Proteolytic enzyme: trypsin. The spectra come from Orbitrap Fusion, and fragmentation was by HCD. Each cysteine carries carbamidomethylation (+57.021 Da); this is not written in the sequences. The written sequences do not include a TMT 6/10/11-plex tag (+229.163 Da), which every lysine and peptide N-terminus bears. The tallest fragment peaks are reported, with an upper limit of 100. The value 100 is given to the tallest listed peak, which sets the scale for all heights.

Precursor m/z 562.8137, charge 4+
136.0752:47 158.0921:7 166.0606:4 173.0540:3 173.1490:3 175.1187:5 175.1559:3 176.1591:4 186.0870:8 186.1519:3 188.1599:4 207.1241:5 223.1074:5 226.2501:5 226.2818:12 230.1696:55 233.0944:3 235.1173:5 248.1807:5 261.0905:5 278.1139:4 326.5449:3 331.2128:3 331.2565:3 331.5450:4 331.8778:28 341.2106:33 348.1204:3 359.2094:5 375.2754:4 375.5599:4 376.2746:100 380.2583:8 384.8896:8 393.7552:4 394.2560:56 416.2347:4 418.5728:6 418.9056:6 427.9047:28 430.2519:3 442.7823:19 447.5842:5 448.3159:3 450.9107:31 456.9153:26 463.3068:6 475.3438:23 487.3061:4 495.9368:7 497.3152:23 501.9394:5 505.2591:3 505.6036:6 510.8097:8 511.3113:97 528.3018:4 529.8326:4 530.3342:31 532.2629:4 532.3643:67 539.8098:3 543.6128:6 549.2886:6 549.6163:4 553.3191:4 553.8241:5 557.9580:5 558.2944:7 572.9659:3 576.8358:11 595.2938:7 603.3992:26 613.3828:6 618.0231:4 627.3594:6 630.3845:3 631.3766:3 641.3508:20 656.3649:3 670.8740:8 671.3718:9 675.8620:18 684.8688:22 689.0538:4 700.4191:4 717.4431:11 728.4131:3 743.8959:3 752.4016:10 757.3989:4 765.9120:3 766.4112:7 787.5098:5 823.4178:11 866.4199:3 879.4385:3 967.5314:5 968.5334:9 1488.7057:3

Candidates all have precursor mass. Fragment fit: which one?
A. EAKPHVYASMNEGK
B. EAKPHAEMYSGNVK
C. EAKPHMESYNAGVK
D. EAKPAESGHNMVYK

C (EAKPHMESYNAGVK).

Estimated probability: 99%
Identified fragments:
y1: 376.2746
b5²⁺: 511.3113
y3: 532.3643
b3²⁺: 394.2560
cleaved tag: 230.1696
imm(Y): 136.0752
b5³⁺: 341.2106
b7³⁺: 427.9047
b8³⁺: 456.9153
y4: 603.3992
y2: 475.3438
b8²⁺: 684.8688
b7²⁺: 641.3508
b4²⁺: 442.7823
b8-H2O²⁺: 675.8620
b6²⁺: 576.8358
b10²⁺: 823.4178
y5: 717.4431
int. NA: 186.0870
b6³⁺: 384.8896
b9²⁺: 766.4112
int. NA-CO: 158.0921
b10³⁺: 549.2886
b3: 787.5098
b1: 359.2094
int. PH-CO: 207.1241
int. ME: 261.0905
y7: 967.5314
int. PH: 235.1173
b9-H2O²⁺: 757.3989
y5-NH3: 700.4191
int. YN: 278.1139
b2: 430.2519
int. ME-CO: 233.0944
a1: 331.2128
b11³⁺: 572.9659
int. MES: 348.1204